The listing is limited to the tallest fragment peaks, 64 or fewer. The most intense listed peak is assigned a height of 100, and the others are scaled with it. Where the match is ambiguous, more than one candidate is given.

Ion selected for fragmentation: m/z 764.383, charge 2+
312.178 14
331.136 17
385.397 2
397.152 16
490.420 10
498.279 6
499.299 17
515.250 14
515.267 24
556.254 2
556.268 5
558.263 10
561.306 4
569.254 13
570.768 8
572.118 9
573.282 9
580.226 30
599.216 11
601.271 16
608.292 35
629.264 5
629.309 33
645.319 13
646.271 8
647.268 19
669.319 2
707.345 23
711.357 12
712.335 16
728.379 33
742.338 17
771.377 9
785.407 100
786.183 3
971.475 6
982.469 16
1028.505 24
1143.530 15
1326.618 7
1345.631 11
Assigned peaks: 312.178 is y(2)+; 498.279 is y(4)+; 629.309 is y(5)+; 728.379 is y(6)+; 785.407 is y(7)+; 971.475 is y(8)+; 1028.505 is y(9)+; 1143.530 is y(10)+; 707.345 is y(13)++; 556.268 is b(6)+; 742.338 is b(7)+; 711.357 is y(6)-NH3+
Match: LAQAN[+0.9840]GWGVMVSHR with an M+1 precursor - probable, 90%
Monoisotopic mass: 1525.7460 Da | Intensity explained: 45% | Backbone bonds with an ion: 9 of 13 | Measured neutral mass: 1526.751 Da (M+1 peak)

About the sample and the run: Digestion of the proteins employed trypsin. Spectrometer: Q Exactive.